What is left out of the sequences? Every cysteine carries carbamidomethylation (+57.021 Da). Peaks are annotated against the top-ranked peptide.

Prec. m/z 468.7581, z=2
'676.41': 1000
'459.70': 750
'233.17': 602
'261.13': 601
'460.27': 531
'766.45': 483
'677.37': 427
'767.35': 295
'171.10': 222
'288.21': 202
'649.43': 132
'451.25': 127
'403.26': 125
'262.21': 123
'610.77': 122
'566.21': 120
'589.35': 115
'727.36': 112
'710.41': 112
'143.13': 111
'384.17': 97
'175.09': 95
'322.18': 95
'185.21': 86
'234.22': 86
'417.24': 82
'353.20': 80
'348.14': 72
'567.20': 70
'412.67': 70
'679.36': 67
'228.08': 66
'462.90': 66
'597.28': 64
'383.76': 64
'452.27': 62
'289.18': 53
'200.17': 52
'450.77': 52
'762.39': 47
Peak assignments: 175.09 [y1], 233.17 [a2], 261.13 [b2], 288.21 [y2], 348.14 [b3], 403.26 [y3], 417.24 [b4-H2O], 459.70 [p-H2O^2], 589.35 [y5], 649.43 [b6], 676.41 [y6], 677.37 [y6+i], 762.39 [b7]
Candidate peptides:
1. FLSSVDLR (confidence 99%)
Chemical formula: C42H69N11O13; Theoretical neutral mass: 935.5076 Da; Precursor mass error: -6.4 ppm; Explained intensity: 55%; Cleavages seen: 5 of 7; Taxon: Prymnesium parvum

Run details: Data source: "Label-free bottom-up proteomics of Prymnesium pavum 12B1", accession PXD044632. The biological source of the sample is Prymnesium parvum. Experimental condition: strain: 12B1; material: lyophilized cell pellet; extract: tryptic peptides (urea/SDS lysate). The enzyme used for digestion was trypsin. The measurements used Orbitrap Fusion as the mass spectrometer and CID for fragmentation. Fragment m/z values are accurate only to about 0.5.